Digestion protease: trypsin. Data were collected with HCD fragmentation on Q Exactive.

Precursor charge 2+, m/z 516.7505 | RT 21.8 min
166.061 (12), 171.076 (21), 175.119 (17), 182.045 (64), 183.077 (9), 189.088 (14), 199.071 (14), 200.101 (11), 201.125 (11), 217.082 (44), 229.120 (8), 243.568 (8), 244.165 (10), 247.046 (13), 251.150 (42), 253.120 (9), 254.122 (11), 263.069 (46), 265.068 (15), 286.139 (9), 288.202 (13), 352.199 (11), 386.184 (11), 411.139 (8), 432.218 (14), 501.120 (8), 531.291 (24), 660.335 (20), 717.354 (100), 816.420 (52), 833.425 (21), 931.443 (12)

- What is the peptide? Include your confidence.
  TDVGEVQER
Match confidence: 99%
Runners-up: none in contention

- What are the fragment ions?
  [(175.119, "y1"), (432.218, "y3"), (531.291, "y4"), (660.335, "y5"), (717.354, "y6"), (816.420, "y7"), (931.443, "y8"), (217.082, "b2"), (199.071, "b2-H2O"), (189.088, "a2"), (201.125, "internal EV-CO"), (229.120, "internal EV"), (286.139, "internal VGE")]

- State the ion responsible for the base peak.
  The signal at m/z 717.354 is annotated y6: the last 6 residues (GEVQER), charge 1+.

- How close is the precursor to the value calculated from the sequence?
  The theoretical m/z is 516.7515, which gives an error of -1.8 ppm.